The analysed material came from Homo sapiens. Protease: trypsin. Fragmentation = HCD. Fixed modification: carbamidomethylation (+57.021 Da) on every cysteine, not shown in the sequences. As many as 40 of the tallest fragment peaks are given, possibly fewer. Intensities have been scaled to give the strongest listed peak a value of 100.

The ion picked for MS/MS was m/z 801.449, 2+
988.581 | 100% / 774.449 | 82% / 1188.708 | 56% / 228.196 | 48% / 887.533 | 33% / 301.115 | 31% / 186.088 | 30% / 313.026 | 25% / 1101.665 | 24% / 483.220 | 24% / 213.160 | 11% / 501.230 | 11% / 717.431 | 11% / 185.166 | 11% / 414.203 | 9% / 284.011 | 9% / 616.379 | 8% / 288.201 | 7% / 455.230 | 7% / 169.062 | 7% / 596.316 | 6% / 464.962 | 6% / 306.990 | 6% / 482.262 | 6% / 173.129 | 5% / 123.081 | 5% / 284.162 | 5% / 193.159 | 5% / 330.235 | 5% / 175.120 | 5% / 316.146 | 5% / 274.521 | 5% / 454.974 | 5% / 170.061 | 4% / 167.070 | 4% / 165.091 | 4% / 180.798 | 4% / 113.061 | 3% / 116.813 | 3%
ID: NADLSITLGTSLQIR 99%
Molecular formula: C68H120N20O24; Calculated monoisotopic mass: 1600.8784 Da; Cleavages seen: 11 of 14; Protein: NAD-dependent protein deacylase sirtuin-6 (SIRT6, Q8N6T7); Organism: Homo sapiens
Ions assigned:
y9: 988.581
y7: 774.449
y11: 1188.708
y8: 887.533
b3: 301.115
b2: 186.088
y10: 1101.665
b5-H2O: 483.220
b5: 501.230
y6: 717.431
b4: 414.203
y5: 616.379
y2: 288.201
b2-NH3: 169.062
y1: 175.120